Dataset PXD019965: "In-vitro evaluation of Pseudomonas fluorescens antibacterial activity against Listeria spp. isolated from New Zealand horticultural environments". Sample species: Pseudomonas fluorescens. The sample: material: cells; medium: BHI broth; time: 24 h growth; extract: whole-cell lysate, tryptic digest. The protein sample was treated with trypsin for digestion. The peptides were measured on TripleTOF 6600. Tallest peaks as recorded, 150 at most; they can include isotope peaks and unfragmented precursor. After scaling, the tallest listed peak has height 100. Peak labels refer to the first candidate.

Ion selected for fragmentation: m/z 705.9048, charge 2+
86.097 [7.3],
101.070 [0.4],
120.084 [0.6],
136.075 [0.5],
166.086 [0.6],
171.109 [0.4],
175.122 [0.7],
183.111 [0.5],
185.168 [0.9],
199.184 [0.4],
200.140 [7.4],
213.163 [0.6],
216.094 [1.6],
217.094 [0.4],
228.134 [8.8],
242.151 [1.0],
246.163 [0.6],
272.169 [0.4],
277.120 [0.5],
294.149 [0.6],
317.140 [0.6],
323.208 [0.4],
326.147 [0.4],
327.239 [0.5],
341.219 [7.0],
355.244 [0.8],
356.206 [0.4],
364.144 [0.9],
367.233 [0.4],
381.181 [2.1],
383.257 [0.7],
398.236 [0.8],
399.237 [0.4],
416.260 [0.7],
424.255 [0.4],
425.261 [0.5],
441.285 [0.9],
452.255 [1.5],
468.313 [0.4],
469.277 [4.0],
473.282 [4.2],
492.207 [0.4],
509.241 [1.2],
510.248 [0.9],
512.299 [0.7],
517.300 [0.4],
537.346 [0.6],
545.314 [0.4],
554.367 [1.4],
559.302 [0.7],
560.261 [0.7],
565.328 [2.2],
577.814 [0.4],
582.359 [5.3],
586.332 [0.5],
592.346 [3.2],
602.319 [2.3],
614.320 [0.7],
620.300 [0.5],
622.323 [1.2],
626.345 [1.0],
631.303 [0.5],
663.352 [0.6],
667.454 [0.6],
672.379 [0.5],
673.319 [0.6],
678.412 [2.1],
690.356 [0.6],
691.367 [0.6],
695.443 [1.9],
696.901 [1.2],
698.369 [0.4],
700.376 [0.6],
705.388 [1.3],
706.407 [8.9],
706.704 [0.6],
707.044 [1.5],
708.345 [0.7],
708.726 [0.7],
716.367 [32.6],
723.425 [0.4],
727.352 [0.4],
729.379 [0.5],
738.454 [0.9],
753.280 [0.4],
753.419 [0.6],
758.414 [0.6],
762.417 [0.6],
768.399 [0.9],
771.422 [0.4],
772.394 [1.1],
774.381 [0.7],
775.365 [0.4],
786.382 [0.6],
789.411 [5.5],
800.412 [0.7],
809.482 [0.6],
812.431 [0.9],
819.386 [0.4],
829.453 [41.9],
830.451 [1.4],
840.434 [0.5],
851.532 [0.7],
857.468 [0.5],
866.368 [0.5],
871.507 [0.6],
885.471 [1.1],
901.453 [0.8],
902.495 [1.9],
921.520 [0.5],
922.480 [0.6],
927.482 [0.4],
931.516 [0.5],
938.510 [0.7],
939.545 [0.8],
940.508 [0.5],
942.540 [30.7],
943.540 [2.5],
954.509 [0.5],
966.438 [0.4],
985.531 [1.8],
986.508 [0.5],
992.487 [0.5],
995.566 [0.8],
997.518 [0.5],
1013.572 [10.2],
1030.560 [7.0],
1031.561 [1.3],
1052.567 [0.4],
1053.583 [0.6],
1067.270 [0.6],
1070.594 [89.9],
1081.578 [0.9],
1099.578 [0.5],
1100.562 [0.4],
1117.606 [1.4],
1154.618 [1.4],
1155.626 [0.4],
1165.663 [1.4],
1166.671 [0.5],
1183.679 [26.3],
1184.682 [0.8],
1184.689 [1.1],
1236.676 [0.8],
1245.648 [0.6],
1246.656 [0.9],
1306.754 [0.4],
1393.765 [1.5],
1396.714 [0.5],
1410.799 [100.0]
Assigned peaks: 1410.80 is parent, 1070.59 is y11, 829.45 is y8, 716.37 is y7, 942.54 is y9, 1183.68 is y12, 1013.57 is y10, 228.13 is b2, 200.14 is a2, 86.10 is immonium L/I, 341.22 is b3, 582.36 is b6, 473.28 is y5, 469.28 is b5, 592.35 is y12²⁺, 943.54 is y9 isotope, 602.32 is y6, 565.33 is b6-NH3, 678.41 is b7-NH3, 695.44 is b7, 452.26 is b5-NH3, 1165.66 is b12, 554.37 is a6, 830.45 is y8 isotope, 696.90 is parent-H2O²⁺, 1184.69 is y12 isotope, 242.15 is internal-LGA, 441.29 is a5, 812.43 is y8-NH3, 398.24 is b4, 1184.68 is y12 isotope, 416.26 is y4, 809.48 is b8, 667.45 is a7, 1166.67 is b12 isotope, 399.24 is b4 isotope, 323.21 is b3-H2O, 1052.57 is b11
Candidates, best first:
  NLLGAILNEGGLAR - near certain, 99%
Formula: C61H107N19O19 | Bonds covered: 11 of 13 | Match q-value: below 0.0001 | Measured neutral mass: 1409.795 Da | Stretches of unproven order: N1-L2, A13-R14